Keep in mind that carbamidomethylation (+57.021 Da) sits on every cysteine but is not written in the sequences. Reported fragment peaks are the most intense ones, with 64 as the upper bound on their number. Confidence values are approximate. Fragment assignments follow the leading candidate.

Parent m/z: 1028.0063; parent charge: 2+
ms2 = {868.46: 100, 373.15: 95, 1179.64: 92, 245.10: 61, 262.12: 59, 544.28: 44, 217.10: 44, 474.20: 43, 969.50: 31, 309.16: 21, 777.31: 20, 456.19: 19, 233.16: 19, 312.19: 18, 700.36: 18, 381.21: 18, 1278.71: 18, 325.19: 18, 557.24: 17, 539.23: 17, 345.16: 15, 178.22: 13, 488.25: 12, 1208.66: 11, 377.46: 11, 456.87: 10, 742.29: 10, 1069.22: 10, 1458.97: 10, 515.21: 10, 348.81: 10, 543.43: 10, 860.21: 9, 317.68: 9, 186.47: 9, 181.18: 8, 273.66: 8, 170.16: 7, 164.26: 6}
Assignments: y(3)+ at 381.21; y(4)+ at 544.28; y(6)+ at 700.36; y(8)+ at 868.46; y(9)+ at 969.50; y(11)+ at 1179.64; y(12)+ at 1278.71; b(2)+ at 245.10; b(3)+ at 373.15; b(4)+ at 474.20; b(7)+ at 777.31; b(3)-CH4SO+ at 309.16; b(4)-H2O+ at 456.19; b(5)-H2O+ at 557.24; a(2)+ at 217.10; a(3)+ at 345.16; internal PIT at 312.19; internal PAGV at 325.19; internal PAGVY at 488.25
Putative peptide: [Delta:H(2)C(2)]-M[Oxidation]AQTTSDVPITPAGVYSFK
How sure: highly likely, 90%
Modified residues: an acetaldehyde adduct on the N-terminus and oxidation on M1; Calculated mass: 2054.0030 Da; Matched intensity: 74%; Backbone bonds with an ion: 10 of 18; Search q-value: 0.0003; From protein: Outer membrane protein beta-barrel domain-containing protein (Fjoh_1311, A5FKD0); Location: 109-127; Protein's organism: Flavobacterium johnsoniae; Measured neutral mass: 2053.998 Da

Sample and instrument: The sample derives from Flavobacterium johnsoniae UW101. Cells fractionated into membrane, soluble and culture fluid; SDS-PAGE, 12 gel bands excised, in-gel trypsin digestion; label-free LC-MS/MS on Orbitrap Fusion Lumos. The sample: strain: UW101; extract: SDS-PAGE gel bands, trypsin digest. Enzyme: trypsin. MS/MS acquired on Orbitrap Fusion Lumos.